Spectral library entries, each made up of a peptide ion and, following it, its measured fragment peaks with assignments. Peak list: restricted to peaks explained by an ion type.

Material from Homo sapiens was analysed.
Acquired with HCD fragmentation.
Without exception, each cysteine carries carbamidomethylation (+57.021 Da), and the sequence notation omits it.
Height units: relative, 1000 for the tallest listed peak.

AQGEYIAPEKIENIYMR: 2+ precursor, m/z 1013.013
(101.072, 31) immonium Q
(136.076, 120) immonium Y
(175.118, 98) y1
(183.077, 29) b2-NH3
(186.089, 18) int. QG
(200.103, 188) b2
(249.159, 27) int. YI-CO
(257.126, 34) b3
(277.156, 26) int. YI
(293.111, 23) int. EY
(315.129, 22) int. QGE
(350.135, 107) int. GEY
(358.173, 20) a4
(368.154, 34) b4-H2O
(369.141, 35) b4-NH3
(386.168, 105) b4
(469.223, 27) y3
(521.235, 64) a5
(532.204, 24) b5-NH3
(549.230, 71) b5
(582.317, 19) y4
(646.837, 80) y10^2+
(682.349, 76) y11^2+
(696.351, 67) y5
(733.347, 29) b7
(738.894, 22) y12^2+
(820.424, 39) y13^2+
(825.391, 87) y6
(913.457, 68) y15^2+
(938.476, 72) y7
(1004.001, 27) p-H2O^2+
(1066.569, 72) y8
(1195.598, 29) y9
(1275.640, 39) y10-NH3
(1292.668, 1000) y10
(1346.670, 29) y11-NH3
(1363.705, 557) y11
(1476.782, 200) y12
(1639.836, 85) y13
(1825.944, 24) y15
Est. probability: 0.99

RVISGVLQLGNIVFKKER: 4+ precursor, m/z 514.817
(101.072, 131) immonium Q
(102.056, 33) immonium E
(120.081, 106) immonium F
(172.072, 75) int. GN
(175.119, 177) y1
(185.165, 44) int. VI-CO
(200.140, 36) int. NI-CO
(201.125, 38) int. IS
(213.160, 20) int. VI
(214.155, 66) int. LQ-CO
(228.136, 25) int. NI
(242.150, 201) int. LQ
(257.162, 31) b5^2+
(285.156, 126) int. LGN
(304.162, 49) y2
(306.695, 32) b6^2+
(354.212, 28) y5^2+
(363.237, 49) b7^2+
(369.262, 19) b3
(384.225, 25) int. GNIV
(398.242, 19) int. GVLQ
(403.749, 49) y6^2+
(432.258, 78) y3
(460.290, 61) y7^2+
(517.312, 48) y8^2+
(537.310, 36) y9-NH3^2+
(545.823, 543) y9^2+
(560.358, 67) y4
(584.389, 281) a6
(593.852, 20) y10-NH3^2+
(602.365, 595) y10^2+
(612.384, 1000) b6
(657.390, 147) y11-H2O^2+
(657.883, 490) y11-NH3^2+
(666.395, 251) y11^2+
(697.476, 65) a7
(707.424, 211) y5
(722.939, 109) y12^2+
(725.468, 200) b7
(806.493, 188) y6
(853.526, 147) b8
(919.573, 35) y7
(1090.640, 68) y9
(1203.725, 19) y10
Est. probability: 0.99

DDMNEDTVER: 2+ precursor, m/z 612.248
(158.092, 11) y1-NH3
(175.119, 230) y1
(203.066, 189) a2
(216.098, 15) int. NE-CO
(218.095, 12) int. MN-CO
(219.079, 56) int. DM-CO
(226.083, 19) int. NE-H2O
(231.062, 391) b2
(244.092, 74) int. NE
(246.091, 129) int. MN
(247.073, 21) int. DM
(286.150, 12) y2-H2O
(287.134, 12) y2-NH3
(304.163, 223) y2
(334.107, 17) a3
(344.091, 75) b3-H2O
(361.118, 14) int. DMN
(362.102, 64) b3
(375.134, 27) int. MNE
(403.231, 164) y3
(458.135, 17) b4-H2O
(459.121, 43) b4-NH3
(476.145, 44) b4
(486.267, 15) y4-H2O
(488.706, 17) y8-NH3^2+
(497.218, 76) y8^2+
(504.278, 435) y4
(588.163, 18) b5-NH3
(601.296, 54) y5-H2O
(605.182, 52) b5
(619.306, 710) y5
(703.191, 14) b6-NH3
(730.336, 164) y6-H2O
(748.347, 662) y6
(844.381, 63) y7-H2O
(845.368, 245) y7-NH3
(862.390, 1000) y7
(975.426, 17) y8-H2O
(976.401, 69) y8-NH3
(993.432, 176) y8
Est. probability: 0.99

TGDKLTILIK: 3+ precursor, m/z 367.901
(84.081, 189) immonium K-NH3
(86.097, 1000) immonium L/I
(88.040, 17) immonium D
(129.103, 338) y1-H2O
(130.087, 134) y1-NH3
(131.082, 38) a2
(141.066, 18) b2-H2O
(147.113, 294) y1
(159.077, 39) b2
(187.144, 35) y3^2+
(242.187, 15) y2-H2O
(260.197, 136) y2
(328.224, 25) int. LTI
(373.281, 123) y3
(414.235, 23) int. GDKL
(414.799, 37) y7^2+
(472.317, 23) y8^2+
(486.365, 60) y4
(487.285, 17) a5
(491.818, 21) y9-H2O^2+
(497.273, 26) b5-H2O
(500.826, 139) y9^2+
(515.282, 34) b5
(587.414, 73) y5
(598.321, 45) b6-H2O
(616.331, 73) b6
(700.497, 55) y6
(711.400, 16) b7-H2O
(729.414, 24) b7
Est. probability: 0.99

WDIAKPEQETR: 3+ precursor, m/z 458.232
(158.092, 27) y1-NH3
(159.091, 335) immonium W
(175.119, 139) y1
(276.166, 141) y2
(302.113, 47) b2
(380.185, 146) y6^2+
(405.207, 31) y3
(444.234, 91) y7^2+
(452.557, 85) p-NH3^3+
(471.241, 26) y8-NH3^2+
(479.751, 45) y8^2+
(516.243, 34) y4-NH3
(533.267, 124) y4
(536.291, 43) y9^2+
(593.804, 99) y10^2+
(662.310, 98) y5
(742.336, 40) y6-NH3
(759.361, 1000) y6
(887.457, 57) y7
(958.492, 85) y8
Est. probability: 0.99

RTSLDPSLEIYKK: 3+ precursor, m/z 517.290
(129.102, 178) y1-H2O
(130.086, 53) y1-NH3
(136.075, 36) immonium Y
(147.112, 63) y1
(157.097, 47) int. PS-CO
(167.082, 24) int. PS-H2O
(185.092, 58) int. PS
(215.139, 32) int. LE-CO
(243.133, 40) int. LE
(257.196, 20) y2-H2O
(275.207, 68) y2
(287.151, 16) b5^2+
(292.165, 111) int. YK
(327.176, 10) b3-H2O
(330.164, 17) int. SLE
(331.697, 39) y5-H2O^2+
(335.679, 24) b6^2+
(345.187, 76) b3
(356.217, 20) int. LEI
(370.189, 25) b7-H2O^2+
(397.244, 24) y6^2+
(426.732, 19) b8-H2O^2+
(427.218, 39) int. PSLE
(430.274, 60) a4
(438.270, 117) y3
(458.271, 150) b4
(480.282, 26) y8-H2O^2+
(489.286, 256) y8^2+
(511.289, 26) p-H2O^3+
(511.620, 29) p-H2O^3+ iso1
(540.301, 24) int. PSLEI
(551.355, 125) y4
(555.288, 25) b5-H2O
(556.272, 41) b5-NH3
(573.298, 1000) b5
(662.387, 39) y5-H2O
(670.349, 18) b6
(680.396, 203) y5
(729.387, 17) a7
(739.372, 165) b7-H2O
(757.380, 196) b7
(793.482, 144) y6
(842.472, 22) a8
(870.471, 40) b8
(880.513, 141) y7
(977.565, 74) y8
(999.509, 41) b9
Est. probability: 0.99